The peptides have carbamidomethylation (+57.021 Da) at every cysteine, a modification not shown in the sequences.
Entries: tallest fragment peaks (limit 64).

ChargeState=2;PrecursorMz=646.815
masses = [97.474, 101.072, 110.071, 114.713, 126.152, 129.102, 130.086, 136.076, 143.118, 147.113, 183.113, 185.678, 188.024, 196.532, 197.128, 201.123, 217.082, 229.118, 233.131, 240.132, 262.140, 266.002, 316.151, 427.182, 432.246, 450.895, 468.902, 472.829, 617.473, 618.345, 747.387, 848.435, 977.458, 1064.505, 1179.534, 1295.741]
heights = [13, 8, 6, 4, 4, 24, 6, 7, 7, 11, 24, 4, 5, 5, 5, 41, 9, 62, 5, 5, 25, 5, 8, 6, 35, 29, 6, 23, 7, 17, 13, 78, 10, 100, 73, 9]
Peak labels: 147.113 y1; 262.140 y2; 432.246 y4; 618.345 y6; 747.387 y7; 848.435 y8; 1064.505 y10; 1179.534 y11; 229.118 b2; 316.151 b3; 129.102 y1-H2O; 130.086 y1-NH3; 427.182 b4-H2O; 201.123 a2; 217.082 internal SE
Match: IDSETESVGIDK
How sure: 99%
Share of listed intensity explained: 73% | Cleavages seen: 9 of 11 | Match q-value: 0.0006

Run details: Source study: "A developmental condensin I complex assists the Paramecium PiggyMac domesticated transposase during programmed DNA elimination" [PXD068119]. This one is from Paramecium tetraurelia. The study asks how the Paramecium PiggyMac (Pgm) domesticated transposase and its PgmL partners are targeted during programmed DNA elimination. Proximity labelling proteomes of Pgm and PgmL4a revealed condensin I subunits, and immunoprecipitations of a developmental condensin tested its physical links to the cleavage machinery. Digested with trypsin. Spectra from timsTOF Pro 2.